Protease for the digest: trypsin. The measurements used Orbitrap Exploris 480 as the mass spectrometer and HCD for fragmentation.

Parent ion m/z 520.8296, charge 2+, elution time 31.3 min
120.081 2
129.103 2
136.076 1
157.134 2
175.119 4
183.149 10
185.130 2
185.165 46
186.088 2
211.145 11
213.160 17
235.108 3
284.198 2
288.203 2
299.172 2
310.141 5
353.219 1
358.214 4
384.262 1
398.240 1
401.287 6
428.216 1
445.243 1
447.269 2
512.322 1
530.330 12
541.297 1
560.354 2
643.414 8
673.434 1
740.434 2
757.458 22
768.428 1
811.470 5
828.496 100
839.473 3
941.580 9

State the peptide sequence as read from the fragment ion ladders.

The 2+ precursor at m/z 520.8296 corresponds to a neutral mass of 1039.645 Da.

Here is the y series, read from the C-terminus and starting from water plus a proton (19.018):
y1 175.119: +156.101 = R
y2 288.203: +113.084 = L/I
y3 401.287: +113.084 = L/I
y4 530.330: +129.043 = E
y5 643.414: +113.084 = L/I
y6 757.458: +114.044 = N
y7 828.496: +71.038 = A
y8 941.580: +113.084 = L/I
Delta (MH+ - last y): 99.07 = V

b series from the N-terminal end, starting value H+ (1.007):
b2 213.160: +212.153 = a gap that may be L/I + V (this step gives no order)
b3 284.198: +71.038 = A
b4 398.240: +114.042 = N

Peptide: VIANLELLR | calculated mass: 1039.639 Da. The masses do not tell L from I, so that choice is not read from the ladders.

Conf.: confident, 99%
Assignments: 157.134 = IA-28 internal, 175.119 = y1, 185.130 = IA internal, 185.165 = a2, 186.088 = AN internal, 213.160 = b2, 284.198 = b3, 288.203 = y2, 299.172 = IAN internal, 384.262 = y3-17, 398.240 = b4, 401.287 = y3, 428.216 = ANLE internal, 512.322 = y4-18, 530.330 = y4, 643.414 = y5, 740.434 = y6-17, 757.458 = y6, 811.470 = y7-17, 828.496 = y7, 941.580 = y8